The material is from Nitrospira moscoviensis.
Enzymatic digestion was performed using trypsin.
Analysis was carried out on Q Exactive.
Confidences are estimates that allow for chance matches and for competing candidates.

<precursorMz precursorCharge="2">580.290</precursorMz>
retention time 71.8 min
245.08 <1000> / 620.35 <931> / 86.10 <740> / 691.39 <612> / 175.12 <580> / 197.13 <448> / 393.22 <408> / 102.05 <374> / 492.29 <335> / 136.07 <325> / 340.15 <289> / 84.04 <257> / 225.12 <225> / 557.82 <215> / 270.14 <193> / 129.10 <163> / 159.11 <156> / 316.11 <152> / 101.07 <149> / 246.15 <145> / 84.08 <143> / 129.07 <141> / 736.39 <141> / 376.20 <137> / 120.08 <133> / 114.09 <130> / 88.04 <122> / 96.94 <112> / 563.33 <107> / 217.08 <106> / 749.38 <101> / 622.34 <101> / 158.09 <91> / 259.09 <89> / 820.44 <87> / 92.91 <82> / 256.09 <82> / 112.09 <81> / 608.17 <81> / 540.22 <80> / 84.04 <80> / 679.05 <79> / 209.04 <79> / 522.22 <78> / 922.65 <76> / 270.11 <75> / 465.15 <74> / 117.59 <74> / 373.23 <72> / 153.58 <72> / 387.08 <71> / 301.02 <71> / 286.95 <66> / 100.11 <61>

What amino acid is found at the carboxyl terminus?
It is arginine (R).

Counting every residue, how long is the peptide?
Residue count: 11.

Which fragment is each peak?
y1 (175.12), y2 (246.15), y3 (393.22), y4 (492.29), y5 (563.33), y6 (620.35), y7 (691.39), b2 (225.12), b3 (340.15), b5 (540.22), y1-NH3 (158.09), y3-NH3 (376.20), b5-H2O (522.22), a1 (84.04), a2 (197.13), internal AG (129.07), internal DE-CO (217.08), internal DE (245.08), internal DEA (316.11), imm L/I (86.10), imm D (88.04), imm Q (101.07), imm E (102.05), imm R-NH3 (112.09), imm F (120.08)

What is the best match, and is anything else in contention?
* (-17.03)-QIDEAGAVFAR [99%]

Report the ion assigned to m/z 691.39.
Assignment for m/z 691.39: y7, i.e. the last 7 residues (AGAVFAR), charge 1+.

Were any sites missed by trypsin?
No, none.